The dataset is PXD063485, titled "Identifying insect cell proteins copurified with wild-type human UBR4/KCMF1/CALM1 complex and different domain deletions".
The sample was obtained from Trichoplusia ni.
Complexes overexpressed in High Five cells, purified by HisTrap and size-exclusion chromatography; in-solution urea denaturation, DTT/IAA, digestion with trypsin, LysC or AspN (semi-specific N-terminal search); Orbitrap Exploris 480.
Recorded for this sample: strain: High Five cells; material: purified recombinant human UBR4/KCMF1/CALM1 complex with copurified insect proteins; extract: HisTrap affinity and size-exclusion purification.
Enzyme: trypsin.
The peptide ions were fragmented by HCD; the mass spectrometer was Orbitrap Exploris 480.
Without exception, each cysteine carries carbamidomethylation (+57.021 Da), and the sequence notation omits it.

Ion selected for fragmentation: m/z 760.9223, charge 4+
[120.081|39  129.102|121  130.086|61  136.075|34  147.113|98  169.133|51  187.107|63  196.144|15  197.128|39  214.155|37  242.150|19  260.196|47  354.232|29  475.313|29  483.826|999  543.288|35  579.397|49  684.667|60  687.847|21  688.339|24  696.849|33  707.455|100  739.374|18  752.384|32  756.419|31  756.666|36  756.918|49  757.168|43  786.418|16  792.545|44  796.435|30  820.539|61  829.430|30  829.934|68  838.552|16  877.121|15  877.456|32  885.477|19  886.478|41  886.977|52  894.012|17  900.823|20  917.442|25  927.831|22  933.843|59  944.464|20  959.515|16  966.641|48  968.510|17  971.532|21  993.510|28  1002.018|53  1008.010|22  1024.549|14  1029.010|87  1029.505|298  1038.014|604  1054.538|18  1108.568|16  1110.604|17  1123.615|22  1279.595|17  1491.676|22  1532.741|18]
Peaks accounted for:
mz,ion
129.102,y1-H2O
130.086,y1-NH3
136.075,imm Y
147.113,y1
187.107,VS internal
214.155,a2
242.150,b2
260.196,y2
475.313,y8-NH3++
483.826,y8++
579.397,PRLLV internal
707.455,PRLLVQ internal
756.419,precursor-H2O++++
756.666,precursor-NH3++++
756.918,precursor-NH3++++ M+1
757.168,precursor-NH3++++ M+2
796.435,b7
894.012,y15++
900.823,y23+++
927.831,b24+++
933.843,y24+++
966.641,y8
971.532,y25+++
1029.010,b18-H2O++
1029.505,b18-NH3++
1038.014,b18++
1123.615,b10
1532.741,b13
Interpretation: QLVSRPDVVEMYDVTARDPRLLVQLK (strong)
Chemical formula: C134H226N38O40S | Monoisotopic mass: 3039.6539 Da | Mass error: +2.0 ppm | Bonds covered: 10 of 25 | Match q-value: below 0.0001 | Neutral mass: 3039.660 Da | Order taken from the database: S4-D7, V8-E10, Y12-D13, V14-D18, P19-Q24